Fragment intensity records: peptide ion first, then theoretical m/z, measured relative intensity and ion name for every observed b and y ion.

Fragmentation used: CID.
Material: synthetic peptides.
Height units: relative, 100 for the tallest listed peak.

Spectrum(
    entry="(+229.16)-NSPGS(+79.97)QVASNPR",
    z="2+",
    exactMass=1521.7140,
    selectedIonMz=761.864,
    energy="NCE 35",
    msms=[(272.172, 42, "y2"), (344.213, 39, "b1"), (386.215, 27, "y3"), (431.245, 100, "b2"), (473.247, 58, "y4"), (498.219, 2, "y9^2"), (528.298, 24, "b3"), (544.284, 60, "y5"), (546.745, 17, "y10^2"), (585.319, 14, "b4"), (590.261, 8, "y11^2"), (643.352, 35, "y6"), (771.411, 79, "y7"), (880.376, 5, "b6"), (938.409, 7, "y8"), (979.445, 18, "b7"), (995.431, 44, "y9"), (1050.482, 30, "b8"), (1092.483, 77, "y10"), (1179.515, 12, "y11"), (1251.557, 28, "b10"), (1348.610, 18, "b11")]
)

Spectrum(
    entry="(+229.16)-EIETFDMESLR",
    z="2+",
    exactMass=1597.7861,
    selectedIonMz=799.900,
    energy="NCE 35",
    msms=[(359.213, 18, "b1"), (375.235, 14, "y3"), (472.297, 12, "b2"), (499.734, 1, "y8^2"), (504.278, 2, "y4"), (601.339, 22, "b3"), (635.318, 100, "y5"), (702.387, 9, "b4"), (750.345, 7, "y6"), (849.456, 6, "b5"), (897.413, 6, "y7"), (964.482, 96, "b6"), (998.461, 19, "y8"), (1095.523, 8, "b7"), (1127.504, 13, "y9"), (1224.566, 23, "b8"), (1240.588, 20, "y10"), (1311.598, 5, "b9"), (1424.682, 5, "b10")]
)

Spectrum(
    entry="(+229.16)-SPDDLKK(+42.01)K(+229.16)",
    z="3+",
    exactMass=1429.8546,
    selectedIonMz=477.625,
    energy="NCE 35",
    msms=[(273.694, 8, "y2^2"), (317.202, 1, "b1"), (337.742, 1, "y3^2"), (376.276, 100, "y1"), (394.284, 1, "y4^2"), (414.255, 5, "b2"), (443.248, 63, "b6^2"), (451.797, 11, "y5^2"), (509.311, 59, "y6^2"), (528.300, 52, "b7^2"), (529.282, 25, "b3"), (546.381, 84, "y2"), (557.837, 7, "y7^2"), (644.309, 1, "b4"), (885.488, 3, "b6"), (902.587, 6, "y5")]
)

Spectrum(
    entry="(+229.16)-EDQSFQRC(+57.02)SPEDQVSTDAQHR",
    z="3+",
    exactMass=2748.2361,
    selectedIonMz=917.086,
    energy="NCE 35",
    msms=[(312.178, 1, "y2"), (359.213, 4, "b1"), (440.236, 1, "y3"), (474.240, 31, "b2"), (511.274, 51, "y4"), (560.783, 7, "b7^2"), (578.771, 1, "y10^2"), (602.298, 5, "b3"), (626.300, 5, "y5"), (640.798, 6, "b8^2"), (643.292, 1, "y11^2"), (684.314, 6, "b9^2"), (689.330, 5, "b4"), (691.818, 2, "y12^2"), (727.348, 4, "y6"), (732.841, 1, "b10^2"), (735.334, 1, "y13^2"), (797.362, 14, "b11^2"), (814.380, 12, "y7"), (815.350, 4, "y14^2"), (836.399, 5, "b5"), (854.875, 100, "b12^2"), (893.400, 7, "y15^2"), (918.905, 2, "b13^2"), (957.430, 2, "y16^2"), (964.457, 6, "b6"), (968.439, 10, "b14^2"), (1011.955, 3, "b15^2"), (1030.964, 3, "y17^2"), (1041.507, 53, "y9"), (1062.479, 2, "b16^2"), (1074.480, 5, "y18^2"), (1119.992, 49, "b17^2"), (1120.558, 58, "b7"), (1138.509, 31, "y19^2"), (1155.511, 4, "b18^2"), (1156.534, 10, "y10"), (1196.023, 4, "y20^2"), (1219.540, 15, "b19^2"), (1280.589, 2, "b8"), (1288.069, 13, "b20^2"), (1367.621, 2, "b9"), (1382.630, 5, "y12"), (1469.661, 2, "y13"), (1629.692, 2, "y14"), (1708.743, 2, "b12")]
)

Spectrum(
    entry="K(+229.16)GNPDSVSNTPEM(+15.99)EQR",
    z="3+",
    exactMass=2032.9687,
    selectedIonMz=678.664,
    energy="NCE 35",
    msms=[(303.178, 7, "y2"), (354.653, 1, "y5^2"), (371.208, 18, "b5^2"), (403.179, 19, "y6^2"), (414.724, 4, "b6^2"), (415.287, 5, "b2"), (432.220, 6, "y3"), (453.703, 9, "y7^2"), (464.258, 21, "b7^2"), (507.775, 20, "b8^2"), (510.724, 4, "y8^2"), (529.330, 12, "b3"), (554.240, 8, "y9^2"), (564.796, 27, "b9^2"), (579.255, 9, "y4"), (603.775, 6, "y10^2"), (615.320, 53, "b10^2"), (626.382, 13, "b4"), (647.291, 66, "y11^2"), (663.846, 21, "b11^2"), (708.298, 4, "y5"), (728.367, 9, "b12^2"), (741.409, 17, "b5"), (753.330, 2, "y13^2"), (801.885, 4, "b13^2"), (805.351, 100, "y6"), (810.352, 3, "y14^2"), (828.441, 7, "b6"), (866.406, 10, "b14^2"), (906.399, 23, "y7"), (927.510, 13, "b7"), (930.436, 12, "b15^2"), (1014.542, 7, "b8"), (1020.441, 18, "y8"), (1107.474, 21, "y9"), (1128.585, 6, "b9"), (1229.632, 6, "b10"), (1293.574, 2, "y11")]
)